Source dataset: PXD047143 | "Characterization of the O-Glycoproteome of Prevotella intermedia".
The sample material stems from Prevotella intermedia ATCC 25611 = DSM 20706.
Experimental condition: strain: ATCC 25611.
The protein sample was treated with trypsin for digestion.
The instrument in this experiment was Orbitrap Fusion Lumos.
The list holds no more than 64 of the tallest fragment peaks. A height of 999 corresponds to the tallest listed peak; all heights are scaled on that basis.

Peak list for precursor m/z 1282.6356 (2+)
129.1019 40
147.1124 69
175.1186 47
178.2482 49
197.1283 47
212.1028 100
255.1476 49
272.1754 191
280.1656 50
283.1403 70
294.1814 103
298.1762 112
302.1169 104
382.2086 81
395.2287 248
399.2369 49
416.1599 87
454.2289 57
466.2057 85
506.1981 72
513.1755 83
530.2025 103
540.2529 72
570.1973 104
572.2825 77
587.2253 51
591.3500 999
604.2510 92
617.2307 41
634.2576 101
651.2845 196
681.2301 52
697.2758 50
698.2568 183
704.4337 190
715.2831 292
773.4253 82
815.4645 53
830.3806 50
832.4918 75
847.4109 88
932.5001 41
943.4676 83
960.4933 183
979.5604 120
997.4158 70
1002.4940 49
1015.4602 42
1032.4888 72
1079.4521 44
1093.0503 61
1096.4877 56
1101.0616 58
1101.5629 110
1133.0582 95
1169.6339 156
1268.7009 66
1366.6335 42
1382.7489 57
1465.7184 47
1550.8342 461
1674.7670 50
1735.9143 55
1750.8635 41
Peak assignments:
147.11 y1
294.18 y2
395.23 y3
591.35 y5
704.43 y6
832.49 y7
979.56 y8
1169.63 y9
1268.70 y10
1382.75 y11
1550.83 y13
1735.91 y15
1133.06 y20^2+
129.10 y1-H2O
815.46 y7-NH3
1101.06 y20-CH4SO^2+
997.42 b9-NH3
272.18 a2
197.13 internal-PV
280.17 internal-PVT-H2O
283.14 internal-GQP
298.18 internal-PVT
302.12 internal-PGM[Oxidation]
382.21 internal-PANV
416.16 internal-PGM[Oxidation]N
466.21 internal-W[Trp->Kynurenin]FQ
530.20 internal-PGM[Oxidation]NN
572.28 internal-PANVW[Trp->Kynurenin]
587.23 internal-PGM[Oxidation]NNG
1101.56 y20-CH4SO^2+ isotope
ID: WIPGM[Oxidation]NNGQPANVW[Trp->Kynurenin]FQLPVTFK
ID confidence: fair
Runners-up: WIP[Oxidation]GMNNGQPANVW[Trp->Kynurenin]FQLPVTFK - speculative
The site of the modification is ambiguous.
Neutral mass: 2563.257 Da